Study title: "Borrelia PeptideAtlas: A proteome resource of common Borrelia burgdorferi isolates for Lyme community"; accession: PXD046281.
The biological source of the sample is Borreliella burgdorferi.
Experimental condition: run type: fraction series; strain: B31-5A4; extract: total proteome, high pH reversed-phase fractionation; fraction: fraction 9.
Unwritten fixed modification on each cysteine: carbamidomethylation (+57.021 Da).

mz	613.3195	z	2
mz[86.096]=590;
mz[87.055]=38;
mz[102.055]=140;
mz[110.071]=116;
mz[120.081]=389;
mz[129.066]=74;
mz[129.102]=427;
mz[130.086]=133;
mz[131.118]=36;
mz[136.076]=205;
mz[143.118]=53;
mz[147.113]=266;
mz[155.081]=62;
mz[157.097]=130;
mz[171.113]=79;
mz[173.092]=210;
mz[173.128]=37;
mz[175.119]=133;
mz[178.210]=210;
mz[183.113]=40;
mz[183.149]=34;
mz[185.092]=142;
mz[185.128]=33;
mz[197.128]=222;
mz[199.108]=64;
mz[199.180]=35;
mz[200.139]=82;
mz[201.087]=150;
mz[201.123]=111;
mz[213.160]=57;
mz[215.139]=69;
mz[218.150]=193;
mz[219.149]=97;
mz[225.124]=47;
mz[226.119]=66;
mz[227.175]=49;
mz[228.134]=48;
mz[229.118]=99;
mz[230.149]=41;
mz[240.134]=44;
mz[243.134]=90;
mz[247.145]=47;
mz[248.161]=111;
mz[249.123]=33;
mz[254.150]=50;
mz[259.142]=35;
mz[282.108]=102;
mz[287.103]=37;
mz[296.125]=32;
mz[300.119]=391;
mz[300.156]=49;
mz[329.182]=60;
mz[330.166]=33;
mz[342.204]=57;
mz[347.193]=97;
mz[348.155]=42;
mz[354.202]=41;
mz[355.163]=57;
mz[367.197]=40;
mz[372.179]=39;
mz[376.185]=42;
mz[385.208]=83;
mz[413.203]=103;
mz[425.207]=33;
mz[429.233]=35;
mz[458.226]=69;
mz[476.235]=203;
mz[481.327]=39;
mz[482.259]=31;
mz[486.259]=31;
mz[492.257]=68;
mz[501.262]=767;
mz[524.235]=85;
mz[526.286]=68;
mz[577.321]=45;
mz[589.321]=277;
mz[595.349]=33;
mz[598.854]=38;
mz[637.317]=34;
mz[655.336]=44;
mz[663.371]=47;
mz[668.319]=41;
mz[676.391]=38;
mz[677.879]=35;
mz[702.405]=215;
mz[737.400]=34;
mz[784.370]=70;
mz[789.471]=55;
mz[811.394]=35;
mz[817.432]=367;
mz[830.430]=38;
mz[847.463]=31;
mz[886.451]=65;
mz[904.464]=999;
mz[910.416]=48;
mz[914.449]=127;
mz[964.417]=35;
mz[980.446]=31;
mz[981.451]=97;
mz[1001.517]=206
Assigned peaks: y1 at 147.113, y2 at 218.150, y3 at 347.193, y4 at 476.235, y5 at 589.321, y6 at 702.405, y7 at 817.432, y8 at 904.464, y9 at 1001.517, y9^2+ at 501.262, b2 at 225.124, b5 at 524.235, b6 at 637.317, y1-H2O at 129.102, y1-NH3 at 130.086, y2-H2O at 200.139, y2-NH3 at 201.123, y3-H2O at 329.182, y3-NH3 at 330.166, y4-H2O at 458.226, y8-H2O at 886.451, y9-H2O^2+ at 492.257, a2 at 197.128, int(PS-CO) at 157.097, int(EA-CO) at 173.092, int(PS) at 185.092, int(LL-CO) at 199.180, int(EA) at 201.087, int(LE-CO) at 215.139, int(LL) at 227.175, int(DL) at 229.118, int(LE) at 243.134, int(PSD-H2O) at 282.108, int(PSD) at 300.119, int(DLL) at 342.204, int(LEE) at 372.179, int(IPSD) at 413.203, int(SDLL) at 429.233, int(PSDLL) at 526.286, int(PSDLLE) at 655.336, imm. L/I at 86.096, imm. E at 102.055
Plausible peptides:
- (pyro)-EIPSDLLEEAK (0.99)
Monoisotopic mass: 1224.6238 Da
Precursor error: +0.5 ppm
Explained intensity: 67%
Cleavages seen: 9 of 10